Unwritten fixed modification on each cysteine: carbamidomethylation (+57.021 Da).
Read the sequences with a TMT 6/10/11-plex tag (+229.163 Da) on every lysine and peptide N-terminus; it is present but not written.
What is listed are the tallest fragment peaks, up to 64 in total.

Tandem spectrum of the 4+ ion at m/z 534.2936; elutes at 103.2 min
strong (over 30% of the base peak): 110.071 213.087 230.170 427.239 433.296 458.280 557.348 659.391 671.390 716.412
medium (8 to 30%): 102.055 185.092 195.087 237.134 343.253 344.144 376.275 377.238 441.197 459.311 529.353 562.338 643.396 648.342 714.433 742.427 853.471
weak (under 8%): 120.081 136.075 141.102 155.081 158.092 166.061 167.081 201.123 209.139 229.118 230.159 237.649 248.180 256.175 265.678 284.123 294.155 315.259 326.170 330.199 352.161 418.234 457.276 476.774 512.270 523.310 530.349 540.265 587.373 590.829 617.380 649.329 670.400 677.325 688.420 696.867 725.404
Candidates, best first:
1) LDVNAPDIDVHGPEGK, probability 0.99
Formula: C88[13C]8H154N22[15N]2O30
Monoisotopic mass: 2133.1472 Da
Precursor error: -0.9 ppm
Bond coverage: 14 of 15
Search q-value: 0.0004
Source protein: AHNAK nucleoprotein (Ahnak, E9Q616)
Protein's organism: Mus musculus
Fragment ions: 102.055 = imm E | 110.071 = imm H | 155.081 = int(GP) | 185.092 = int(PD-CO) | 195.087 = int(HG) | 201.123 = int(DI-CO) | 209.139 = int(VH-CO) | 213.087 = int(PD) | 229.118 = int(DI) | 230.170 = intact tag | 237.134 = int(VH) | 284.123 = int(APD) | 294.155 = int(VHG) | 315.259 = a(1) | 326.170 = int(PDI) | 330.199 = y(4)(2+) | 343.253 = b(1) | 344.144 = int(DID) | 352.161 = int(DVH) | 376.275 = y(1) | 418.234 = y(6)-H2O(2+) | 427.239 = y(6)(2+) | 433.296 = y(2) | 441.197 = int(PDID) | 458.280 = b(2) | 476.774 = y(7)(2+) | 529.353 = a(3) | 540.265 = int(PDIDV) | 557.348 = b(3) | 562.338 = y(3) | 590.829 = y(9)(2+) | 643.396 = a(4) | 648.342 = y(10)(2+) | 659.391 = y(4) | 671.390 = b(4) | 677.325 = int(PDIDVH) | 696.867 = y(11)(2+) | 714.433 = a(5) | 716.412 = y(5) | 725.404 = b(5)-NH3 | 742.427 = b(5) | 853.471 = y(6)

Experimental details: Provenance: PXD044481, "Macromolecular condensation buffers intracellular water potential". The sample derives from Mus musculus. Conditions of this sample: material: primary lung fibroblasts; tmt channels: control, hypoosmotic, hyperosmotic, low temperature, high temperature (duplicates) mixed in one run. Proteins were cut into peptides with trypsin. Instrument used: Q Exactive. Fragmentation used: HCD.